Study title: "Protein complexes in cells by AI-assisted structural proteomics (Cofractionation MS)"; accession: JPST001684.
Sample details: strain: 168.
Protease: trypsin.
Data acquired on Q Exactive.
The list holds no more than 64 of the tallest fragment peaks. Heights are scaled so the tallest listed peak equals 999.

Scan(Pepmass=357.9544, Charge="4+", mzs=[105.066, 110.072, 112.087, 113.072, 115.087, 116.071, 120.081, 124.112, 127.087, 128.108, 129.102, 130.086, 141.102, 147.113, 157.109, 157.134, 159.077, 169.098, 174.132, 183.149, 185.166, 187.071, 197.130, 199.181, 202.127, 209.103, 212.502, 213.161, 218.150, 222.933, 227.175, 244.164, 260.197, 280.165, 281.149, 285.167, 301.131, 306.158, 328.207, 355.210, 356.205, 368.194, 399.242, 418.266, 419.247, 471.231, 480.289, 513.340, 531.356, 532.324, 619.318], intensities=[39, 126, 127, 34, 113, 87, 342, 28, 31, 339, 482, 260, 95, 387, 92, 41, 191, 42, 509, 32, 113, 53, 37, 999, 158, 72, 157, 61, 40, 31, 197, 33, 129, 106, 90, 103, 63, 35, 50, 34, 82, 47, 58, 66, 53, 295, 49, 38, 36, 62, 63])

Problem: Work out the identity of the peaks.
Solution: 147.113: y1; 218.150: y2; 355.210: y3; 619.318: y5; 285.167: b3; 356.205: b4; 471.231: b5; 129.102: y1-H2O; 130.086: y1-NH3; 328.207: a4; 110.072: H immonium; 112.087: R-NH3 immonium

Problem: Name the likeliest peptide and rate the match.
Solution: RAGADLIITYHAK
Confidence in the match: secure, 99%